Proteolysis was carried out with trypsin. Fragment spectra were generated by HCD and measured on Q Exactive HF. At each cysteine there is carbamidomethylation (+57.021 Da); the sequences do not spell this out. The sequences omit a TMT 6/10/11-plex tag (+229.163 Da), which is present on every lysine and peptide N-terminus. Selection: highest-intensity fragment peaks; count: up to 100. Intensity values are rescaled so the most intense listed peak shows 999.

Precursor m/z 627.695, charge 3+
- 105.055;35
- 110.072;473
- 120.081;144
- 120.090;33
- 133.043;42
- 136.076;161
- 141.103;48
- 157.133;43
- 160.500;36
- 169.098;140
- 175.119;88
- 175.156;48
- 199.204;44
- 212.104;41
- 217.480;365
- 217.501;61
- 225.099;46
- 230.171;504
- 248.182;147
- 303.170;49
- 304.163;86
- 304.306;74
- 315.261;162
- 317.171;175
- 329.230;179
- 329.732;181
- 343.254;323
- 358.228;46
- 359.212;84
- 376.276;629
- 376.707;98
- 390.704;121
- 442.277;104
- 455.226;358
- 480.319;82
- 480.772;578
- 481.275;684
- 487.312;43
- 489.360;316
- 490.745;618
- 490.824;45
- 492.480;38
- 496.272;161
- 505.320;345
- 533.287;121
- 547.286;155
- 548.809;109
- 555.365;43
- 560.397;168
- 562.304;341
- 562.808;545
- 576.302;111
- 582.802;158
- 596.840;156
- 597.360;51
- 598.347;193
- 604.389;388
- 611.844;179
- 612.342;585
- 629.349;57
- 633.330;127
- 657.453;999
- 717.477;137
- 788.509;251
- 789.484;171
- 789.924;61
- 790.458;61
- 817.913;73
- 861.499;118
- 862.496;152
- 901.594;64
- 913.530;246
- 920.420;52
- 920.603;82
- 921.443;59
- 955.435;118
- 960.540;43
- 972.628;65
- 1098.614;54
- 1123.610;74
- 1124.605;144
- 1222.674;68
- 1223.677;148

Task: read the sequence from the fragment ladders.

With a charge of 3+, the precursor at m/z 627.695 amounts to 1880.063 Da as a neutral molecule.

y series from the C-terminal end, starting value H2O + H+ (19.018):
y1 376.276: +357.258 = K(+229.16)
y2 505.320: +129.044 = E
y3 604.389: +99.069 = V
y4 717.477: +113.088 = L/I
y5 788.509: +71.032 = A
y6 901.594: +113.085 = L/I
y7 972.628: +71.034 = A
Step from the last y ion to MH+: 908.44 = a gap, left open

From a start of one proton (1.007), the b ions read from the N-terminal end:
b1 359.212: +358.205 = E with the terminal +229.16
b2 496.272: +137.060 = H
b3 633.330: +137.058 = H

Given the precursor mass, the b ion at 633.330 and the y ion at 972.628 break bonds that are 276.12 apart: possibly E + F

Putting the steps together: EHH[276.12 Da]ALALVEK. This is not a full sequence. I and L are not distinguished.

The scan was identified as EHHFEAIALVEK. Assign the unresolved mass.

- FE: calculated 276.111, observed 276.12
Whole peptide: calculated 1880.056 Da, measured 1880.063.

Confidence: high, 99%
Marked peaks: immonium H = 110.072; immonium F = 120.081; tag ion = 230.171; b3++ = 317.171; b1 = 359.212; y1 = 376.276; b4++ = 390.704; b5++ = 455.226; y2-H2O = 487.312; b6++ = 490.745; b2 = 496.272; y2 = 505.320; b7++ = 547.286; b8++ = 582.802; y3 = 604.389; b3 = 633.330; y4 = 717.477; y5 = 788.509; y6 = 901.594; y7 = 972.628
Further peaks fit a co-eluting peptide: KEEDYVPALK, charge 3, m/z 627.05; its peaks: y2 = 489.360; y3 = 560.397; y4 = 657.453; b4 = 960.540; b5 = 1123.610; b6 = 1222.674